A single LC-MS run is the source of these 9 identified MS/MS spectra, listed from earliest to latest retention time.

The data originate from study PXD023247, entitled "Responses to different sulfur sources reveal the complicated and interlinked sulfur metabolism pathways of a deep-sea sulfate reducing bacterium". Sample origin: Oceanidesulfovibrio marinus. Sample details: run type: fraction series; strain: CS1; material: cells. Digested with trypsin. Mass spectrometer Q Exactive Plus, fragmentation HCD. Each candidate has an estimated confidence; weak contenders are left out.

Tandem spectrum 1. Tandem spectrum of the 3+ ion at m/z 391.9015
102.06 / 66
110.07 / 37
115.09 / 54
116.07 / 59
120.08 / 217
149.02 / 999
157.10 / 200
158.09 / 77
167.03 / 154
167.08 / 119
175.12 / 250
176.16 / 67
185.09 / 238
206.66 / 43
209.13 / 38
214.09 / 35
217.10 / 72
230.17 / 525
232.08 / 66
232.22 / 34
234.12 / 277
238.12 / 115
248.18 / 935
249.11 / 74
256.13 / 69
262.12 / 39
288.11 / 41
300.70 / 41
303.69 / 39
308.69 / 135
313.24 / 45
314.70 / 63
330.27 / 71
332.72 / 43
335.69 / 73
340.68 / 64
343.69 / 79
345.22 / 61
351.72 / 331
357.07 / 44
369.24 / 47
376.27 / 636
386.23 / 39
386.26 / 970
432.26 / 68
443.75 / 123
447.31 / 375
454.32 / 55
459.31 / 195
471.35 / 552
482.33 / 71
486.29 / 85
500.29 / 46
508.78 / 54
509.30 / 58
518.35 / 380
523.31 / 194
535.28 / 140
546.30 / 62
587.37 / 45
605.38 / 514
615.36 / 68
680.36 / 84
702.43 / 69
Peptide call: [TMT6plex]-RLENSGLR
Estimated probability: 90%
Ions assigned: 175.12 is y1 | 345.22 is y3 | 432.26 is y4 | 546.30 is y5 | 314.70 is b3++ | 443.75 is b6++ | 500.29 is b7++ | 158.09 is y1-NH3 | 482.33 is b2-NH3 | 102.06 is E immonium | 230.17 is cleaved tag

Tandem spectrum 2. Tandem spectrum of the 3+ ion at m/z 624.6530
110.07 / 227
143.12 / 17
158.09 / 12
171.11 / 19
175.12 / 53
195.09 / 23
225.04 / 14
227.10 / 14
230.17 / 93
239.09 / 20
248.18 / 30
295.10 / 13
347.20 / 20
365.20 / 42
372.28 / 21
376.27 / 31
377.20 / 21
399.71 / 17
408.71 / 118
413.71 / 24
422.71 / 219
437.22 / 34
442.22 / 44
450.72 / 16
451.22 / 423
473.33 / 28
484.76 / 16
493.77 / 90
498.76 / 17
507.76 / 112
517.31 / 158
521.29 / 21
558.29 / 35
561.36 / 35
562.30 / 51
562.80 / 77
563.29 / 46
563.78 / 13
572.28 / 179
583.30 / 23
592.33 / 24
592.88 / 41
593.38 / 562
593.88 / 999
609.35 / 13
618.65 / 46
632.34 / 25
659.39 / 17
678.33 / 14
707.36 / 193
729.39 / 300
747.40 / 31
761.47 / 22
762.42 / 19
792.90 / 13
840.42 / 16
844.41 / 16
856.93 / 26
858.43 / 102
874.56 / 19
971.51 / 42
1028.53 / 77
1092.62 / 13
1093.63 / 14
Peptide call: [TMT6plex]-YQADHGLEPDGLATR
Estimated probability: 99%
Ions assigned: 175.12 is y1 | 347.20 is y3 | 517.31 is y5 | 632.34 is y6 | 729.39 is y7 | 365.20 is y7++ | 858.43 is y8 | 971.51 is y9 | 1028.53 is y10 | 583.30 is y11++ | 521.29 is b2 | 592.33 is b3 | 707.36 is b4 | 844.41 is b5 | 422.71 is b5++ | 451.22 is b6++ | 507.76 is b7++ | 572.28 is b8++ | 678.33 is b10++ | 158.09 is y1-NH3 | 840.42 is y8-H2O | 413.71 is b5-H2O++ | 442.22 is b6-H2O++ | 498.76 is b7-H2O++ | 618.65 is p-H2O+++ | 143.12 is int GL-CO | 171.11 is int GL | 195.09 is int HG | 227.10 is int EP | 110.07 is H immonium | 230.17 is cleaved tag

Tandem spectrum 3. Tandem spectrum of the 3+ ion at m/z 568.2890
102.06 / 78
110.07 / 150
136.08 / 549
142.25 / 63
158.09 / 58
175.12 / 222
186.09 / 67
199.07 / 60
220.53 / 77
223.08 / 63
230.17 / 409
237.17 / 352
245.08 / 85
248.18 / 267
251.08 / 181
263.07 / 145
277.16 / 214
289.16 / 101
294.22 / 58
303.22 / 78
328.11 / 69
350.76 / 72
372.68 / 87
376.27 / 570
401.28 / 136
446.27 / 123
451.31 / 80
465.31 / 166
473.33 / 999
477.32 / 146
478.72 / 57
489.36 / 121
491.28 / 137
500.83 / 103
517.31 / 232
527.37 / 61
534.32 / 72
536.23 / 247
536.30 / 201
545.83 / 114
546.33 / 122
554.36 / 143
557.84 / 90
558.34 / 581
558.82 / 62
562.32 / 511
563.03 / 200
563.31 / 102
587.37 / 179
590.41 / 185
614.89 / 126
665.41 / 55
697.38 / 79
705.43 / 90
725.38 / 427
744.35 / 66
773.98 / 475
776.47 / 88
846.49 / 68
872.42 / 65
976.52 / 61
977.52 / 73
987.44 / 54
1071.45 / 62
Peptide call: [TMT6plex]-FNAYM[Oxidation]DENPK[TMT6plex]
Estimated probability: 99%
Ions assigned: 376.27 is y1 | 473.33 is y2 | 237.17 is y2++ | 587.37 is y3 | 491.28 is b2 | 562.32 is b3 | 725.38 is b4 | 872.42 is b5 | 987.44 is b6 | 534.32 is a3 | 697.38 is a4 | 102.06 is E immonium | 136.08 is Y immonium | 230.17 is cleaved tag

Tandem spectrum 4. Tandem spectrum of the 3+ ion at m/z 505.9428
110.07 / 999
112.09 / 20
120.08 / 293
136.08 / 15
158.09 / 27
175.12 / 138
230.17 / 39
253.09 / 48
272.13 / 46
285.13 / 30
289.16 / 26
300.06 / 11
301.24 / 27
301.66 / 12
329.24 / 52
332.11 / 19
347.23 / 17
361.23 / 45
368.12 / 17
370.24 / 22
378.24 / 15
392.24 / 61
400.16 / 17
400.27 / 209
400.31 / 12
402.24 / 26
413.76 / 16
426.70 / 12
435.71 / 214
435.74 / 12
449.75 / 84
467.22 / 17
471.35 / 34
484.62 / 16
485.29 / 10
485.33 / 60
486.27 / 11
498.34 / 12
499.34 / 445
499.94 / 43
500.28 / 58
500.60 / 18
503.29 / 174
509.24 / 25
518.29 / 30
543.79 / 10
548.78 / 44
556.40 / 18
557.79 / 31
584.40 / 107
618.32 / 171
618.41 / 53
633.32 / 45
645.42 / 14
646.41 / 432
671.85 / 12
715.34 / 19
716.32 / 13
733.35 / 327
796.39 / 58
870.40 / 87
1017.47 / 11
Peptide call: [TMT6plex]-VAVFHDDTLNR
Estimated probability: 99%
Ions assigned: 175.12 is y1 | 289.16 is y2 | 402.24 is y3 | 503.29 is y4 | 618.32 is y5 | 733.35 is y6 | 870.40 is y7 | 435.71 is y7++ | 1017.47 is y8 | 509.24 is y8++ | 329.24 is b1 | 400.27 is b2 | 499.34 is b3 | 646.41 is b4 | 392.24 is b5++ | 449.75 is b6++ | 557.79 is b8++ | 158.09 is y1-NH3 | 272.13 is y2-NH3 | 486.27 is y4-NH3 | 715.34 is y6-H2O | 716.32 is y6-NH3 | 426.70 is y7-H2O++ | 548.78 is b8-H2O++ | 301.24 is a1 | 471.35 is a3 | 618.41 is a4 | 499.94 is p-H2O+++ | 253.09 is int HD | 285.13 is int FH | 332.11 is int DDT | 368.12 is int HDD | 400.16 is int FHD | 110.07 is H immonium | 112.09 is R-NH3 immonium | 120.08 is F immonium | 230.17 is cleaved tag | 500.28 is p-H2O+++ isotope
Further peaks fit a co-eluting peptide: [TMT6plex]-VVGVHYDITER (3+, m/z 506.28): 485.33 is b3 | 518.29 is y4 | 584.40 is b4 | 633.32 is y5 | 796.39 is y6

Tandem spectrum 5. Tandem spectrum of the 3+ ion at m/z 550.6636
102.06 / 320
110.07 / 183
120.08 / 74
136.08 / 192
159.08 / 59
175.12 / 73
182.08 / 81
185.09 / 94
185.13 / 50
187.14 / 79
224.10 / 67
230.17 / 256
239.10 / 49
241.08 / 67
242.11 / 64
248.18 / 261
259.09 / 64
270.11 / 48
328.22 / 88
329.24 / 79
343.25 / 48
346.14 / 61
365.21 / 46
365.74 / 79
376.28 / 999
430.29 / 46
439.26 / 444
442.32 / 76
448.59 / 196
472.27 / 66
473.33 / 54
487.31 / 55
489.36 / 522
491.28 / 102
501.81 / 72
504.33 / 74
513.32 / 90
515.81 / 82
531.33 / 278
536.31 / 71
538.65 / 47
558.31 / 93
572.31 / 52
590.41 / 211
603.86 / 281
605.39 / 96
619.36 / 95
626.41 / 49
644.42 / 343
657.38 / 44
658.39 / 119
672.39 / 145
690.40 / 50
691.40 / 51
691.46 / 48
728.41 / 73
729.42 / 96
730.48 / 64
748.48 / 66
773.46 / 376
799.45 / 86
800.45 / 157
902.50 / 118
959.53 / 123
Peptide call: [TMT6plex]-VTTLEEGTTLK[TMT6plex]
Estimated probability: 99%
Ions assigned: 376.28 is y1 | 489.36 is y2 | 590.41 is y3 | 691.46 is y4 | 748.48 is y5 | 439.26 is y6++ | 329.24 is b1 | 430.29 is b2 | 531.33 is b3 | 644.42 is b4 | 773.46 is b5 | 902.50 is b6 | 959.53 is b7 | 365.74 is y5-H2O++ | 513.32 is b3-H2O | 626.41 is b4-H2O | 159.08 is int GT | 241.08 is int EE-H2O | 259.09 is int EE | 102.06 is E immonium | 230.17 is cleaved tag

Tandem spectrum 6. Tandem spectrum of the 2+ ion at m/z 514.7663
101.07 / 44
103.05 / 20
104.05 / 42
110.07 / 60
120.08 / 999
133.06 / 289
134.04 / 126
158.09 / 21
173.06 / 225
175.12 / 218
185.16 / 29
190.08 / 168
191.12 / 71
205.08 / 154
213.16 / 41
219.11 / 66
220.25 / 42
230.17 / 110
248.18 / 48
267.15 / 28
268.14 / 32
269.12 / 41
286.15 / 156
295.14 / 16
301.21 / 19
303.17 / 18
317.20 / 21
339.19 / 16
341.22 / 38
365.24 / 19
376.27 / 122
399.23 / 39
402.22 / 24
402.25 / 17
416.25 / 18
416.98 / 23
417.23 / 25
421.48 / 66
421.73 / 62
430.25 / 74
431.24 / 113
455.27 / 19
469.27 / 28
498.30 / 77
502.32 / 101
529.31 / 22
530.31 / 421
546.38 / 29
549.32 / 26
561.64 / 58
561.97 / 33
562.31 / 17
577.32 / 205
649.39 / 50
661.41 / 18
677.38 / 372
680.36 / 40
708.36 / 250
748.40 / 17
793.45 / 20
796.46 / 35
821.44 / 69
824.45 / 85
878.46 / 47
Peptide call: [TMT6plex]-SNVFFAD
Estimated probability: 98%
Ions assigned: 134.04 is y1 | 205.08 is y2 | 317.20 is b1 | 431.24 is b2 | 530.31 is b3 | 677.38 is b4 | 824.45 is b5 | 878.46 is b6-NH3 | 502.32 is a3 | 649.39 is a4 | 796.46 is a5 | 191.12 is int FA-CO | 219.11 is int FA | 267.15 is int FF-CO | 295.14 is int FF | 120.08 is F immonium | 230.17 is cleaved tag

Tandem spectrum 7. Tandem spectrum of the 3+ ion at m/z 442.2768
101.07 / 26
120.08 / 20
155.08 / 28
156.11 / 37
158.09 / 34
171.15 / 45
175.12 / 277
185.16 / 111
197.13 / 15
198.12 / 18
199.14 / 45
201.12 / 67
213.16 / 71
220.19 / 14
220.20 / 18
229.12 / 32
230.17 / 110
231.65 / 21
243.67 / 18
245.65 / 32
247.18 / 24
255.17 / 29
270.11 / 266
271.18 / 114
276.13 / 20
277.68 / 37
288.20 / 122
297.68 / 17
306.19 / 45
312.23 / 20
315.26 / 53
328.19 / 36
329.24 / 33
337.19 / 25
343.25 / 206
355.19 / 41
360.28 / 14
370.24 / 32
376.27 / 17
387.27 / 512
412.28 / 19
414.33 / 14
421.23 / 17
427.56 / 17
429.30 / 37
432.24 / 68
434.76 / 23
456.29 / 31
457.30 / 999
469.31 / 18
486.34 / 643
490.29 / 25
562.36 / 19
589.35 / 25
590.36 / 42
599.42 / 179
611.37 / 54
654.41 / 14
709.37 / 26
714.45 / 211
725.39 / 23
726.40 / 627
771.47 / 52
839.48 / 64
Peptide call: [TMT6plex]-INPGDIVVIR
Estimated probability: 99%
Ions assigned: 175.12 is y1 | 288.20 is y2 | 387.27 is y3 | 486.34 is y4 | 243.67 is y4++ | 599.42 is y5 | 714.45 is y6 | 771.47 is y7 | 434.76 is y8++ | 343.25 is b1 | 457.30 is b2 | 611.37 is b4 | 726.40 is b5 | 839.48 is b6 | 158.09 is y1-NH3 | 271.18 is y2-NH3 | 370.24 is y3-NH3 | 469.31 is y4-NH3 | 709.37 is b5-NH3 | 315.26 is a1 | 429.30 is a2 | 155.08 is int PG | 171.15 is int VV-CO | 185.16 is int IV-CO | 199.14 is int VV | 201.12 is int DI-CO | 213.16 is int IV | 229.12 is int DI | 270.11 is int PGD | 312.23 is int IVV | 328.19 is int DIV | 230.17 is cleaved tag

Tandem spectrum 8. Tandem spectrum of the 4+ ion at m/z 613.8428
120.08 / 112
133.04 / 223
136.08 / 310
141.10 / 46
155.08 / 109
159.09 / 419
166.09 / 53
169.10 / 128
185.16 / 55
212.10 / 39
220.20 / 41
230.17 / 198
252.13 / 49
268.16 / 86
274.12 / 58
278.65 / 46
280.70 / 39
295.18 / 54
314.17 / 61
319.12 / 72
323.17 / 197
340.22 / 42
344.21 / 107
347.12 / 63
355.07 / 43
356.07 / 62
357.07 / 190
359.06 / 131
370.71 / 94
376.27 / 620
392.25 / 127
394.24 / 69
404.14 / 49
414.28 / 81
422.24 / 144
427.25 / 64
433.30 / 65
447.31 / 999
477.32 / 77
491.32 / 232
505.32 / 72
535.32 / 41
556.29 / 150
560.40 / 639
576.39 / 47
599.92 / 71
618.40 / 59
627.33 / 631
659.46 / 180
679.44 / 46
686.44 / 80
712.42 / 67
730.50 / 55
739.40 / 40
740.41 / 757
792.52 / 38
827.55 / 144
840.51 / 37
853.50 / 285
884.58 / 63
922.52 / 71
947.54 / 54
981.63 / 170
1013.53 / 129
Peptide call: [TMT6plex]-NPDAIIC[Carbamidomethyl]WGTNPGPAVIAK[TMT6plex]
Estimated probability: 99%
Ions assigned: 376.27 is y1 | 447.31 is y2 | 560.40 is y3 | 280.70 is y3++ | 659.46 is y4 | 730.50 is y5 | 827.55 is y6 | 414.28 is y6++ | 884.58 is y7 | 981.63 is y8 | 491.32 is y8++ | 344.21 is b1 | 556.29 is b3 | 627.33 is b4 | 740.41 is b5 | 853.50 is b6 | 1013.53 is b7 | 712.42 is a5 | 141.10 is int PA-CO | 155.08 is int PG | 169.10 is int PA | 212.10 is int NP | 252.13 is int PGP | 268.16 is int PAV | 274.12 is int IC[Carbamidomethyl] | 319.12 is int C[Carbamidomethyl]W-CO | 323.17 is int PGPA | 347.12 is int C[Carbamidomethyl]W | 404.14 is int C[Carbamidomethyl]WG | 422.24 is int PGPAV | 535.32 is int PGPAVI | 133.04 is C(cam) immonium | 159.09 is W immonium | 230.17 is cleaved tag

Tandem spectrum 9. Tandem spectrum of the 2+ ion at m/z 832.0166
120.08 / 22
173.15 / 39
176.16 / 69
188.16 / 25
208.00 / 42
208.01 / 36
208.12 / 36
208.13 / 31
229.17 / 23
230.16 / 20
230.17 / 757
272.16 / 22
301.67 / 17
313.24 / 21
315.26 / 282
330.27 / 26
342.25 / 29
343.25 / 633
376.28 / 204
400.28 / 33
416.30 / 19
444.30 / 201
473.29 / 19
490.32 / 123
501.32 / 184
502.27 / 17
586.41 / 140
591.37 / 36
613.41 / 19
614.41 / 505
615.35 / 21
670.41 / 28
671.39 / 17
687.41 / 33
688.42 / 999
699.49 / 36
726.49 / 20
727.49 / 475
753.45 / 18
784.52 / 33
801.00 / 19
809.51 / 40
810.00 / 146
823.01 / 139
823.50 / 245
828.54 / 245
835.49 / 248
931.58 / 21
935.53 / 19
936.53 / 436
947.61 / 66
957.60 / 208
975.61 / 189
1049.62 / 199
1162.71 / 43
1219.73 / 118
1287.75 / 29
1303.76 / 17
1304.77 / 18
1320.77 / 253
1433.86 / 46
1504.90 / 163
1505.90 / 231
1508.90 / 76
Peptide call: [TMT6plex]-ITGLITFPTNK[TMT6plex]
Estimated probability: 99%
Ions assigned: 376.28 is y1 | 490.32 is y2 | 591.37 is y3 | 688.42 is y4 | 835.49 is y5 | 936.53 is y6 | 1049.62 is y7 | 1162.71 is y8 | 1219.73 is y9 | 1320.77 is y10 | 343.25 is b1 | 444.30 is b2 | 501.32 is b3 | 614.41 is b4 | 727.49 is b5 | 828.54 is b6 | 975.61 is b7 | 1287.75 is b10 | 473.29 is y2-NH3 | 670.41 is y4-H2O | 671.39 is y4-NH3 | 957.60 is b7-H2O | 315.26 is a1 | 416.30 is a2 | 586.41 is a4 | 699.49 is a5 | 947.61 is a7 | 823.01 is p-H2O++ | 823.50 is p-NH3++ | 272.16 is int TGL | 120.08 is F immonium | 230.17 is cleaved tag